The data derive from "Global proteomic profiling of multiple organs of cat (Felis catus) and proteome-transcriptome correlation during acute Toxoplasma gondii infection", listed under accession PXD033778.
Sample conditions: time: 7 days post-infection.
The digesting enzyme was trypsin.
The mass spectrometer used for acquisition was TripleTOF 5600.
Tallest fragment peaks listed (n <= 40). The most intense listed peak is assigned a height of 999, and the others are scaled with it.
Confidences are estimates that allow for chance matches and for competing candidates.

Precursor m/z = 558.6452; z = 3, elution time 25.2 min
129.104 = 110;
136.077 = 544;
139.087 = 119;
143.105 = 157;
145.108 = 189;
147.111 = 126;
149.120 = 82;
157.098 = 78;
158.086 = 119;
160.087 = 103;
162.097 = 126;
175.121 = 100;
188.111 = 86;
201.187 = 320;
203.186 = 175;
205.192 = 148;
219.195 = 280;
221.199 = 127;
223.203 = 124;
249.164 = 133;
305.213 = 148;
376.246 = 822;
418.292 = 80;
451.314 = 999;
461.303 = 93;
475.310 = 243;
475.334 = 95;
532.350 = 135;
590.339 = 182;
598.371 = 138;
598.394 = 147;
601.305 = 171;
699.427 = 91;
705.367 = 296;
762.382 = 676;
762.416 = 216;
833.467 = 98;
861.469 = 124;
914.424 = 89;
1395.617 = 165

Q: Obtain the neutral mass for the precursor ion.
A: First m/z − 1.00728, then × 3: 1672.914 Da.

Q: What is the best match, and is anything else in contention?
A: (+304.21)-AVDDGVNTFK(+304.21), 99%

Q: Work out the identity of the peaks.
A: y1 451.314 | b1 376.246 | b5 762.382 | b4 705.367 | b2 475.310 | b3 590.339 | y2 598.371 | b6 861.469 | y3 699.427

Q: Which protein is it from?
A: T-complex protein 1 subunit theta (CCT8, A0ABI7Y1X6), residues 418 to 427.

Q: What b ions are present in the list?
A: b1, b2, b3, b4, b5 and b6.